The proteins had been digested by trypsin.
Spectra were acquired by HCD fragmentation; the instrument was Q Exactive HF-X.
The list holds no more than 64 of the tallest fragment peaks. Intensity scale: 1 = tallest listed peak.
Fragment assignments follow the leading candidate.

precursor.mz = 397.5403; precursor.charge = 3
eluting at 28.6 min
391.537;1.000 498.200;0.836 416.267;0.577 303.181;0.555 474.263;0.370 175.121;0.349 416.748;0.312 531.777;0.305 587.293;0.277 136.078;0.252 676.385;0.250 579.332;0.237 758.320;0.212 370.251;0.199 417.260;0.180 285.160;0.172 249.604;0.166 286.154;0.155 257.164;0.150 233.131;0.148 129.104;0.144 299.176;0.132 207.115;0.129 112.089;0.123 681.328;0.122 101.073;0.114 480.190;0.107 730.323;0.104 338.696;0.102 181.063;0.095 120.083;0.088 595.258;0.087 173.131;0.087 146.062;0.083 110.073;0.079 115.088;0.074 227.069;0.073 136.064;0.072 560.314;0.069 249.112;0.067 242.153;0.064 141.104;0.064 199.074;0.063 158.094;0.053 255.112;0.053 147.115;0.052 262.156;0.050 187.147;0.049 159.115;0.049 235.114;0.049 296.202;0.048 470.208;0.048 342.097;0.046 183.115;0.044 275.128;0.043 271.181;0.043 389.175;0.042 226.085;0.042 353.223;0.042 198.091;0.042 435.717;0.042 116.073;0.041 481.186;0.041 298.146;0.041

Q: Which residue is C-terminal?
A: Arginine, i.e. R.

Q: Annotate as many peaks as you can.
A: 175.121 y1, 303.181 y2, 416.267 y3, 579.332 y4, 676.385 y5, 338.696 y5 2+, 416.748 y6 2+, 474.263 y7 2+, 531.777 y8 2+, 158.094 y1-NH3, 286.154 y2-NH3, 226.085 b2-H2O, 227.069 b2-NH3, 342.097 b3-NH3, 498.200 b4-NH3, 249.112 b4-H2O 2+, 249.604 b4-NH3 2+, 595.258 b5-NH3, 758.320 b6-NH3, 435.717 b7-H2O 2+, 101.073 a1, 391.537 p-H2O 3+, 242.153 internal LQ, 112.089 imm. R-NH3, 136.078 imm. Y

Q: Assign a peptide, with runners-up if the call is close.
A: QDDRPYLQR [0.99]

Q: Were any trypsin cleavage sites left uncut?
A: It has none.

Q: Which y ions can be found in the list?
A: y1, y2, y3, y4, y5, y6, y7 and y8.